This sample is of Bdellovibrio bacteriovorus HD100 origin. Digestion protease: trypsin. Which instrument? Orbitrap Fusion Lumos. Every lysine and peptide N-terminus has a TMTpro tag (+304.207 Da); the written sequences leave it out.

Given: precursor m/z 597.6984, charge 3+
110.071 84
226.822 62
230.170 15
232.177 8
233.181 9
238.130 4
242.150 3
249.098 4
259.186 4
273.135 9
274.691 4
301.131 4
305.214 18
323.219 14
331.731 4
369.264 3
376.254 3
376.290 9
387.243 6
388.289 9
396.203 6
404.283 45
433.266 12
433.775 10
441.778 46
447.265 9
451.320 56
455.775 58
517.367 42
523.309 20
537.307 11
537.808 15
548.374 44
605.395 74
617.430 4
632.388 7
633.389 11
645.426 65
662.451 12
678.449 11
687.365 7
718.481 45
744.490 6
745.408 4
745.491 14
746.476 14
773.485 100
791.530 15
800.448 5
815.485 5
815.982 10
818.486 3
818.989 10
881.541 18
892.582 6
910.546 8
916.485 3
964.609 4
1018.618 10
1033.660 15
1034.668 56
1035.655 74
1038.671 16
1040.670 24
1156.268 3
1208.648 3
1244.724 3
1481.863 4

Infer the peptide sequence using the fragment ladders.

Precursor record: m/z 597.6984 | charge 3+ | neutral mass 1790.073 Da.

With water plus a proton (19.018) as the starting point, the y ladder from the C-terminus reads:
y1 451.320: +432.302 = K(+304.21)
y2 548.374: +97.054 = P
y3 605.395: +57.021 = G
y4 718.481: +113.086 = L/I
y5 881.541: +163.060 = Y
MH+ exceeds the last y ion by 909.54, corresponding to an open gap

b series, read from the N-terminus, beginning at a proton (1.007):
b1 404.283: +403.276 = V with the terminal +304.21
b2 517.367: +113.084 = L/I
b3 645.426: +128.059 = Q
b4 773.485: +128.059 = Q
b5 910.546: +137.061 = H

The peptide matched here is VLQQHYLGPK; its mass is calculated as 1790.070 Da. The mass differences alone cannot distinguish L from I.

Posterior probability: 0.99
Peak identities:
b4 773.485
imm(H) 110.071
y3 605.395
b3 645.426
b5++ 455.775
y1 451.320
b1 404.283
y4 718.481
y2 548.374
b2 517.367
y5 881.541
tag ion 305.214
a4 745.491
b6++ 537.307
b5-NH3++ 447.265
int. HY-CO 273.135
a1 376.290
b5 910.546
a3 617.430
int. HY 301.131
y2++ 274.691
int. LQ 242.150